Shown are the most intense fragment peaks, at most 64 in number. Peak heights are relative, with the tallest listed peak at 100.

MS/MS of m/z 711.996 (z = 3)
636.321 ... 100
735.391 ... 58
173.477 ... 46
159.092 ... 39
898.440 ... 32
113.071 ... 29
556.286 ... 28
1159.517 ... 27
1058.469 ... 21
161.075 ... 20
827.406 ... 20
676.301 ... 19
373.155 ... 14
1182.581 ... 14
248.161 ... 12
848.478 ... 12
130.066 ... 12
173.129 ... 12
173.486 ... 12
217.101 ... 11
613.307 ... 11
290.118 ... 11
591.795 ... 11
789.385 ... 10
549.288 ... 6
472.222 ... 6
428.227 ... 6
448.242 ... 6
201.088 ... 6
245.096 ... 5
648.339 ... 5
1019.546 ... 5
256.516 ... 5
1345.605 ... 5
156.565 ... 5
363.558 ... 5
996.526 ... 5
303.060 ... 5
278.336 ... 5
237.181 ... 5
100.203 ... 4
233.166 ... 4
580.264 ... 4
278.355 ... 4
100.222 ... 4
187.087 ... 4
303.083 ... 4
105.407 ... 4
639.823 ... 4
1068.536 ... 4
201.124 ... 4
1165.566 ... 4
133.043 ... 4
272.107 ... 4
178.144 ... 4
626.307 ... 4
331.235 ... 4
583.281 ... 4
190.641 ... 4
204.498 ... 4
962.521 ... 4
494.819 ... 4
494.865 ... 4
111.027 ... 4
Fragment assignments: y4 428.227 | y6 556.286 | y9 827.406 | y10 898.440 | y11 1058.469 | y12 1159.517 | y12^2 580.264 | y13 1345.605 | b2 290.118 | b6 676.301 | b7 789.385 | b2-H2O 272.107 | b3-H2O 373.155 | b4-H2O 472.222 | a1 161.075 | C(cam) immonium 133.043 | W immonium 159.092
Best candidate: [Carbamidomethyl]-MTTVEGLWTC[Carbamidomethyl]ADGVGASGHK - 40%

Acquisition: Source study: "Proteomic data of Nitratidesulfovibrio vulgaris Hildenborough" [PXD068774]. The sample was sourced from Nitratidesulfovibrio vulgaris str. Hildenborough. Conditions of this sample: strain: Hildenborough DSM 644; material: whole cell pellet; treatment: no sulfamethoxazole; dose: 0 µM; medium: hydrogen, acetate, sulfate; time: day 31, late stationary phase; extract: tryptic digest of crude extract. The protease here was trypsin. Setup: Orbitrap Fusion, HCD.